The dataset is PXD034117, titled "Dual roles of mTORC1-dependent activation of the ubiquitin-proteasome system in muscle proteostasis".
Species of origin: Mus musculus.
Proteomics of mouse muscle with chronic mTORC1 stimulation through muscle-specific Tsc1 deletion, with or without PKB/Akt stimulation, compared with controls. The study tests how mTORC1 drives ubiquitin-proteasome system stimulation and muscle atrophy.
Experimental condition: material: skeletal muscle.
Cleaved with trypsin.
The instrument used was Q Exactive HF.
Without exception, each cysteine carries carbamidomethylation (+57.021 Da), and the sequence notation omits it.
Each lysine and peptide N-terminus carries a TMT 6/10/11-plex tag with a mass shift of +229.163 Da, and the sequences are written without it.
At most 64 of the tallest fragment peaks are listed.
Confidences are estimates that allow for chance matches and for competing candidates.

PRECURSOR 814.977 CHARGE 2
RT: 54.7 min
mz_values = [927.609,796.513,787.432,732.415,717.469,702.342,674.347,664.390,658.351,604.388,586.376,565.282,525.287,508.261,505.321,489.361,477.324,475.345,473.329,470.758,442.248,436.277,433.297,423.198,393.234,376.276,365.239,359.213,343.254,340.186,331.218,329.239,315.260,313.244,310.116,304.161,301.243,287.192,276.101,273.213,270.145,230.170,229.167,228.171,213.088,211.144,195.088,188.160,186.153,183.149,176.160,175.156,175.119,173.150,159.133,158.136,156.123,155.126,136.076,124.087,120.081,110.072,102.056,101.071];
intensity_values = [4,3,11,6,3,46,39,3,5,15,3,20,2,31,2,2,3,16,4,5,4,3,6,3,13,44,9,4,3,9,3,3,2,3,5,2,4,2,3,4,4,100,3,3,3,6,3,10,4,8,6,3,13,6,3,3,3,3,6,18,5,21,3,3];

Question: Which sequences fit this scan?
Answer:
1. YDGHLPIEVK (0.99)

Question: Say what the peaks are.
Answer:
cleaved tag 230.170
b4 702.342
y1 376.276
a4 674.347
b2 508.261
immonium H 110.072
b3 565.282
y2 475.345
y3 604.388
b1 393.234
PIE internal 340.186
a1 365.239
immonium Y 136.076
DGH internal 310.116
y6 927.609
immonium E 102.056
y4 717.469
y3-H2O 586.376
y5-H2O 796.513
DGHL internal 423.198